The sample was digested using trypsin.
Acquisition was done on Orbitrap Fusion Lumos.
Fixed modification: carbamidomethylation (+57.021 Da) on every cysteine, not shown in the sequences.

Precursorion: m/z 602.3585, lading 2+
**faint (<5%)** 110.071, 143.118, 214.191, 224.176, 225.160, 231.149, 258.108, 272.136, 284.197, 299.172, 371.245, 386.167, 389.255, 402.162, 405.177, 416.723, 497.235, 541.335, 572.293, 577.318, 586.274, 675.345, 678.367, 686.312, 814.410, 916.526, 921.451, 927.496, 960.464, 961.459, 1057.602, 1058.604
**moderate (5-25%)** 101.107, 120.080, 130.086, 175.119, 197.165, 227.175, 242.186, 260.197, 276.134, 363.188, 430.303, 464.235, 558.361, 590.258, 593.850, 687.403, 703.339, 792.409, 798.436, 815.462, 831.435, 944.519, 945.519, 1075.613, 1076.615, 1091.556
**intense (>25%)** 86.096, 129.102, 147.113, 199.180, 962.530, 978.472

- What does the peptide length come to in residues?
  Peptide length = 10 residues.

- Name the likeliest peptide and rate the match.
  - KIFQEQGIIK, 0.99

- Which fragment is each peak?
  86.096 is L/I immonium; 101.107 is a1; 120.080 is F immonium; 129.102 is y1-H2O; 130.086 is y1-NH3; 147.113 is y1; 214.191 is a2; 224.176 is b2-H2O; 225.160 is b2-NH3; 242.186 is b2; 258.108 is int QE; 260.197 is y2; 276.134 is int FQ; 299.172 is int QGI; 371.245 is b3-H2O; 386.167 is int QEQ; 389.255 is b3; 405.177 is int FQE; 430.303 is y4; 541.335 is y5-NH3; 558.361 is y5; 593.850 is precursor-NH3^2; 687.403 is y6; 798.436 is y7-NH3; 814.410 is b7-NH3; 815.462 is y7; 831.435 is b7; 916.526 is a8; 927.496 is b8-NH3; 944.519 is b8; 945.519 is b8 M+1; 962.530 is y8; 1057.602 is b9; 1058.604 is b9 M+1; 1075.613 is y9; 1076.615 is y9 M+1
Probable co-eluting peptide: LIGENTITSEK, charge 2, m/z 602.82; its peaks: 227.175 is b2; 284.197 is b3; 363.188 is y3; 464.235 is y4; 577.318 is y5; 678.367 is y6; 792.409 is y7; 921.451 is y8; 978.472 is y9; 1091.556 is y10